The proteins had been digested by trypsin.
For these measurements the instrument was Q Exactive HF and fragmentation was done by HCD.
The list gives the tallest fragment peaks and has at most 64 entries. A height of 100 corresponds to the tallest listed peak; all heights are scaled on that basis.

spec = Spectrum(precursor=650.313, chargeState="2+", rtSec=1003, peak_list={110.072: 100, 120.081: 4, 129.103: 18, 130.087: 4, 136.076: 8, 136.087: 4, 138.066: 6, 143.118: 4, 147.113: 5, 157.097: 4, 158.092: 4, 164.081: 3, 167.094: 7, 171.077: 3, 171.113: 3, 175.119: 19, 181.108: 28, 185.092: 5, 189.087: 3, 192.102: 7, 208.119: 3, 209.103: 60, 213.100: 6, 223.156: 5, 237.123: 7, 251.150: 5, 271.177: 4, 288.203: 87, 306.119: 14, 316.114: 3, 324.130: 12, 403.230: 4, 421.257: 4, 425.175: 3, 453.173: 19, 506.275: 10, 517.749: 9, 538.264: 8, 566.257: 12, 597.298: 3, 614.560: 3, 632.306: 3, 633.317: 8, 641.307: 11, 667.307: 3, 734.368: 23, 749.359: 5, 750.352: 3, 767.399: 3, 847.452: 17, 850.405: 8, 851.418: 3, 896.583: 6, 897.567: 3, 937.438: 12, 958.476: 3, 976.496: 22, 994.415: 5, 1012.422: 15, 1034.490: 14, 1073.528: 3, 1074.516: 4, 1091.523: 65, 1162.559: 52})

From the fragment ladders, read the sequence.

From precursor m/z 650.313 and charge 2+, the neutral mass comes to 1298.611 Da.

y ions read from the C-terminal end; the starting point is water plus a proton (19.018):
y1 175.119: +156.101 = R
y2 288.203: +113.084 = L/I
y3 403.230: +115.027 = D
y5 633.317: +230.087 = a gap (could be E + T, in either order)
y6 734.368: +101.051 = T
y7 847.452: +113.084 = L/I
y8 976.496: +129.044 = E
y9 1091.523: +115.027 = D
y10 1162.559: +71.036 = A
Taking the last y ion from MH+ leaves 137.06 = H

b series from the N-terminal end, starting value H+ (1.007):
b2 209.103: +208.096 = a gap (could be A + H, in either order)
b3 324.130: +115.027 = D
b4 453.173: +129.043 = E
b5 566.257: +113.084 = L/I
b6 667.307: +101.050 = T
b? 1012.422: +345.115 = an open gap
(MH+ - H2O) less the final b ion: 269.19 = a gap (could be L/I + R, in either order)

From these steps alone: HADELT<gap 230.087>DLR. L is written for L/I.

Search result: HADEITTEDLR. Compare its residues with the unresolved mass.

230.087 Da is TE, whose residues add up to 230.090.
The peptide's calculated mass is 1298.610 Da.

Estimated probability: 99%
Ions assigned: 110.072 (imm H), 288.203 (y_2), 1091.523 (y_9), 209.103 (b_2), 1162.559 (y_10), 181.108 (a_2), 734.368 (y_6), 976.496 (y_8), 175.119 (y_1), 453.173 (b_4), 847.452 (y_7), 1012.422 (b_9), 306.119 (b_3-H2O), 324.130 (b_3), 566.257 (b_5), 641.307 (p-H2O^2), 633.317 (y_5), 538.264 (a_5), 994.415 (b_9-H2O), 403.230 (y_3), 271.177 (y_2-NH3), 158.092 (y_1-NH3), 316.114 (internal ADE), 667.307 (b_6), 425.175 (a_4), 958.476 (y_8-H2O)